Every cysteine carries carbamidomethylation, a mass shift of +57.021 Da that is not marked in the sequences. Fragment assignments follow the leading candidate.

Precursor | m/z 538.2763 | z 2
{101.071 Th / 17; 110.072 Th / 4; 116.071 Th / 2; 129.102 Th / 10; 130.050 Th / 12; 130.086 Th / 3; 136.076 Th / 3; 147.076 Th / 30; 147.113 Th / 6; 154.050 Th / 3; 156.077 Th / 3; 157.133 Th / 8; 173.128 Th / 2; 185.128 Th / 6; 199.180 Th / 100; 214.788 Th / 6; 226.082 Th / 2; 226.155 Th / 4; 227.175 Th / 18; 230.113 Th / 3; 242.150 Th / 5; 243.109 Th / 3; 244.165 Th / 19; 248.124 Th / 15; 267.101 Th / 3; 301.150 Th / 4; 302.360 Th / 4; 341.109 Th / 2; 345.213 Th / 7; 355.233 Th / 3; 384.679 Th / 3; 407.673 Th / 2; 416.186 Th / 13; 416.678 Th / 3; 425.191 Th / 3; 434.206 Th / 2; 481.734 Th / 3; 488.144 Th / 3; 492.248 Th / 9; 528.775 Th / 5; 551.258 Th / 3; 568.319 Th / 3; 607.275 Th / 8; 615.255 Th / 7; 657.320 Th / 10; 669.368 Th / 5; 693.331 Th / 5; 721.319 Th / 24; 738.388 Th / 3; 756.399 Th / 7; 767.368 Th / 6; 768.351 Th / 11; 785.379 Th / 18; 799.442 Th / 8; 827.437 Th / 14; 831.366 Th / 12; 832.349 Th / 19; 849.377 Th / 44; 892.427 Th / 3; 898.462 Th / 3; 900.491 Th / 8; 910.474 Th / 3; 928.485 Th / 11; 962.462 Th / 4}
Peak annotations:
- Q immonium, 101.071
- y1-H2O, 129.102
- y1-NH3, 130.086
- y1, 147.113
- a2, 199.180
- y2-H2O, 226.155
- b2, 227.175
- int IQ, 242.150
- int QN, 243.109
- y2, 244.165
- y3, 345.213
- b3, 355.233
- y7-H2O^2, 416.186
- y7-NH3^2, 416.678
- y7^2, 425.191
- y8^2, 481.734
- y4, 492.248
- y5, 607.275
- y6-CH4SO, 657.320
- y6, 721.319
- y7-CH4SO, 785.379
- y7-H2O, 831.366
- y7-NH3, 832.349
- y7, 849.377
- y8-CH4SO, 898.462
- y8, 962.462
What it could be:
* LIQNDM(+15.99)TPK (prob. 99%)
Calculated monoisotopic mass: 1074.5379 Da
Share of listed intensity explained: 62%
Cleavages seen: 8 of 8
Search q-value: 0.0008
Cleavage: one end was not made by the enzyme

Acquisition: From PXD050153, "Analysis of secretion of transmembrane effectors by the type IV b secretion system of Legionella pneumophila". The sample is from Legionella pneumophila. Cleavage enzyme: trypsin. Instrument: Q Exactive, HCD.